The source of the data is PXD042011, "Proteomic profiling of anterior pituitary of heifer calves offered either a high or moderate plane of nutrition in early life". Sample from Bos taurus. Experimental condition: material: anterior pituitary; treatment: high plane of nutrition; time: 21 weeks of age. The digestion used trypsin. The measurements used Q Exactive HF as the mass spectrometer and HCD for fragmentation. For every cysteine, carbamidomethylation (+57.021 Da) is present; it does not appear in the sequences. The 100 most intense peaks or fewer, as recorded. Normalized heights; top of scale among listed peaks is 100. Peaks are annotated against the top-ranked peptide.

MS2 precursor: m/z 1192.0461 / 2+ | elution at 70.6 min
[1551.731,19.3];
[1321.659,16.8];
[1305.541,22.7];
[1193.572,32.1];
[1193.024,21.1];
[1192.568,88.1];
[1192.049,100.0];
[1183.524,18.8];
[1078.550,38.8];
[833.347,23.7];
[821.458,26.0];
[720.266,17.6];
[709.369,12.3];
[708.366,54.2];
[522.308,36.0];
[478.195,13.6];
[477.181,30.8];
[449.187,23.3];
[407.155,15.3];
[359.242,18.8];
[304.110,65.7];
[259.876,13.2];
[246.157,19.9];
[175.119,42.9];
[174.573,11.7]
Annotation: 175.119 is y_1, 246.157 is y_2, 359.242 is y_3, 407.155 is YEN internal, 449.187 is a_4, 477.181 is b_4, 478.195 is AYEN internal, 522.308 is y_4, 708.366 is y_6, 709.369 is y_6 isotope, 720.266 is b_6, 821.458 is y_7, 833.347 is b_7, 1078.550 is y_9, 1183.524 is parent-NH3++, 1192.049 is parent++, 1305.541 is b_11, 1321.659 is y_11
Proposed peptides:
1. [Gln->pyro-Glu]-QMAYENLNDKDQELGEYLAR (0.99)
Molecular formula: C102H155N27O37S; Theoretical neutral mass: 2382.0798 Da; Error: -0.9 ppm; Share of listed intensity explained: 68%; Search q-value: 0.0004; Source protein: Secretogranin-2 (SCG2, P20616); Position in protein: 487-506; Taxon: Bos taurus; Observed mass: 2382.078 Da